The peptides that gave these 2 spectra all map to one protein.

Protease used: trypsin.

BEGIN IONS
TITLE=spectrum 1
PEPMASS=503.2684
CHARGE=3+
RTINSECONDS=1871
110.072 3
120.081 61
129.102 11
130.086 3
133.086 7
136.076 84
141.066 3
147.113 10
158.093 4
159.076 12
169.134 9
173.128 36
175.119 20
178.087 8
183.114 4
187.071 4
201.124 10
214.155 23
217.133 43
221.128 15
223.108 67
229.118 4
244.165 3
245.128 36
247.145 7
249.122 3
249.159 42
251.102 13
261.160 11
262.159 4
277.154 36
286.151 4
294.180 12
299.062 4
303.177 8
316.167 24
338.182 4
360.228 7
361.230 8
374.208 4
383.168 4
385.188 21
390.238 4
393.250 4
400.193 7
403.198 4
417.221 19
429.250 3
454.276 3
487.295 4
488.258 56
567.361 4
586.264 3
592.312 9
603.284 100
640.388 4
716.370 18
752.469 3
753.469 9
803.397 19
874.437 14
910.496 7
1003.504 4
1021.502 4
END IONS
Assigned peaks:
- y1 +R, 175.12
- y2 +Q, 303.18
- y3 +N, 417.22
- y4 +A, 488.26
- y5 +D, 603.28
- y6 +L, 716.37
- y7 +S, 803.40
- y8 +A, 874.44
- y9 +F, 1021.50
- b2 +YL, 277.15
- b3 +I, 390.24
- b4 +P, 487.30
- y1-NH3, 158.09
- y2-NH3, 286.15
- y3-NH3, 400.19
- y9-H2O, 1003.50
- a2, 249.16
- AS-H2O internal, 141.07
- AS internal, 159.08
- SL-CO internal, 173.13
- SL-H2O internal, 183.11
- DA internal, 187.07
- SL internal, 201.12
- PF-CO internal, 217.13
- LD internal, 229.12
- PF internal, 245.13
- PFA internal, 316.17
- PFAS internal, 403.20
- IPFA internal, 429.25
- immonium F, 120.08
- immonium Y, 136.08
Best match: YLIPFASLDANQR
Confidence in the match: 99%

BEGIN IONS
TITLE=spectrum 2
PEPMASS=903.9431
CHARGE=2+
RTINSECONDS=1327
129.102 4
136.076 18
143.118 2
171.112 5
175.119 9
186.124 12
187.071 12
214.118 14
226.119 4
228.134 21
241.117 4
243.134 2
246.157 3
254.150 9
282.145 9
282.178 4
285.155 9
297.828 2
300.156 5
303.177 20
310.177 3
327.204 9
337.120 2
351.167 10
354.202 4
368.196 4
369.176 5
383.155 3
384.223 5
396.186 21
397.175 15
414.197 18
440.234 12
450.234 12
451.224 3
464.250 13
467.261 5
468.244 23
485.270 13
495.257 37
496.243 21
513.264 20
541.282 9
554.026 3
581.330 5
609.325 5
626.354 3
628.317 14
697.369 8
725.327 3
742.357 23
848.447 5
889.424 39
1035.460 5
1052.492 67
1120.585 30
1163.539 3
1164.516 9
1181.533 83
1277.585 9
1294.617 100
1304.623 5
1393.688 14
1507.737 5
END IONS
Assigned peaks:
- y1 +R, 175.12
- y2 +A, 246.16
- y3 +G, 303.18
- y4 +H, 440.23
- y5 +T, 541.28
- y6 +S, 628.32
- y7 +N, 742.36
- y8 +F, 889.42
- y9 +Y, 1052.49
- y10 +E, 1181.53
- y11 +L, 1294.62
- y12 +V, 1393.69
- y13 +N, 1507.74
- b2 +EG, 187.07
- b3 +L, 300.16
- b4 +N, 414.20
- b5 +V, 513.26
- b6 +L, 626.35
- y7-NH3, 725.33
- y9-NH3, 1035.46
- y10-H2O, 1163.54
- y10-NH3, 1164.52
- y11-NH3, 1277.59
- b3-H2O, 282.15
- b4-H2O, 396.19
- b4-NH3, 397.18
- b5-H2O, 495.26
- b5-NH3, 496.24
- b6-NH3, 609.33
- a5, 485.27
- GL-CO internal, 143.12
- GL internal, 171.11
- NV-CO internal, 186.12
- NV internal, 214.12
- LN internal, 228.13
- LE internal, 243.13
- GLN internal, 285.16
- LNV internal, 327.20
- GLNV internal, 384.22
- immonium Y, 136.08
Best match: EGLNVLEYFNSTHGAR
Confidence in the match: 99%

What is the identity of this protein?
Bifunctional DNA-directed RNA polymerase subunit beta-beta' (rpoBC, O25806, Helicobacter pylori).